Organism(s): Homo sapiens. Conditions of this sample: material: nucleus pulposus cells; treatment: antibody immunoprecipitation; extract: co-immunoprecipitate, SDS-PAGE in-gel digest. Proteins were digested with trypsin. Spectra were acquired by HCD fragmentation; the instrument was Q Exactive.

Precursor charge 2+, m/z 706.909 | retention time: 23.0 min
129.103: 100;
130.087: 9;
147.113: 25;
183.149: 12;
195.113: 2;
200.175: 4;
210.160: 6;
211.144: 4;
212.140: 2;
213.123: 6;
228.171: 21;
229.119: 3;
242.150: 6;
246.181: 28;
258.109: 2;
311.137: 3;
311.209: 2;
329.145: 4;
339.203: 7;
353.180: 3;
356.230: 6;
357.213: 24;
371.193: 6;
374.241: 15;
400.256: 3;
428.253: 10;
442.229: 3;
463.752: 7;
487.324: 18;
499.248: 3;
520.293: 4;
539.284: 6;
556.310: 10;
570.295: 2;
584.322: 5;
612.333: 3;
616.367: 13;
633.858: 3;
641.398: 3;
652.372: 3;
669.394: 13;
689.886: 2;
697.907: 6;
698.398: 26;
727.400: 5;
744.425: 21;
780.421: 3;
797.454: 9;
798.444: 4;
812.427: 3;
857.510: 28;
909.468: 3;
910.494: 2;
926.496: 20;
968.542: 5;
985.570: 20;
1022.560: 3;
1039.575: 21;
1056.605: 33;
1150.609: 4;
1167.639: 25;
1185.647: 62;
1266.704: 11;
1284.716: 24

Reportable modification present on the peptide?
No, nothing to report.

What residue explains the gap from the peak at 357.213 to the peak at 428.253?
The step is 71.040; alanine (A) has residue mass 71.037 and matches it.

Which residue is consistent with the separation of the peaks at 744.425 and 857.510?
The spacing comes out at 113.085. That corresponds to leucine or isoleucine (L/I), residue mass 113.084.

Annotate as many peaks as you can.
| m/z | ion |
|---|---|
| 129.103 | y1-H2O |
| 130.087 | y1-NH3 |
| 147.113 | y1 |
| 200.175 | a2 |
| 210.160 | b2-H2O |
| 211.144 | b2-NH3 |
| 228.171 | b2 |
| 229.119 | int VE |
| 242.150 | int QL |
| 246.181 | y2 |
| 258.109 | int QE |
| 311.137 | int EAQ-H2O |
| 329.145 | int EAQ |
| 339.203 | b3-H2O |
| 353.180 | int LQE-H2O |
| 356.230 | y3-H2O |
| 357.213 | b3 |
| 371.193 | int LQE |
| 374.241 | y3 |
| 400.256 | a4 |
| 428.253 | b4 |
| 442.229 | int EAQL |
| 463.752 | b8 2+ |
| 487.324 | y4 |
| 499.248 | int QLQE |
| 520.293 | b9 2+ |
| 539.284 | b5-NH3 |
| 556.310 | b5 |
| 584.322 | b10 2+ |
| 616.367 | y5 |
| 633.858 | b11 2+ |
| 641.398 | a6 |
| 652.372 | b6-NH3 |
| 669.394 | b6 |
| 697.907 | p-H2O 2+ |
| 698.398 | p-NH3 2+ |
| 727.400 | y6-NH3 |
| 744.425 | y6 |
| 780.421 | b7-NH3 |
| 797.454 | b7 |
| 857.510 | y7 |
| 909.468 | b8-NH3 |
| 926.496 | b8 |
| 968.542 | y8-NH3 |
| 985.570 | y8 |
| 1022.560 | b9-NH3 |
| 1039.575 | b9 |
| 1056.605 | y9 |
| 1150.609 | b10-NH3 |
| 1167.639 | b10 |
| 1185.647 | y10 |
| 1266.704 | b11 |
| 1284.716 | y11 |

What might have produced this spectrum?
1) KVEAQLQELQVK (confidence 0.99)

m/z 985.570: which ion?
m/z 985.570 is due to y8, that is, the last 8 residues (QLQELQVK), charge 1+.